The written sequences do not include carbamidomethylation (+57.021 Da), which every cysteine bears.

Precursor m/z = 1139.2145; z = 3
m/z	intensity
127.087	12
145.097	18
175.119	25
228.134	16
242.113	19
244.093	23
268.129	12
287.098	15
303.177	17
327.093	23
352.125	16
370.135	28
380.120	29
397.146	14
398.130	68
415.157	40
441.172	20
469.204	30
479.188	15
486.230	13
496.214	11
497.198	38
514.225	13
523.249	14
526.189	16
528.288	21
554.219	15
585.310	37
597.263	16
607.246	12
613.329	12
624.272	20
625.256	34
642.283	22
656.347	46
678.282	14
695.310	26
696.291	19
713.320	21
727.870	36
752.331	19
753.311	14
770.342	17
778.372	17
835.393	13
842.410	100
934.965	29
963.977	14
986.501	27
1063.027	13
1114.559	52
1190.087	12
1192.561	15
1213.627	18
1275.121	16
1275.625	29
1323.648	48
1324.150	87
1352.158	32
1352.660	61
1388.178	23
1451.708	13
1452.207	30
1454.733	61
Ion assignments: no ion series assigned
Peptide candidates: unknown

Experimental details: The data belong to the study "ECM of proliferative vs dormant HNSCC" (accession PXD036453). Species in the dataset: Homo sapiens and Mus musculus. Proteins were proteolysed with trypsin. Analysis was carried out on LTQ Orbitrap Velos.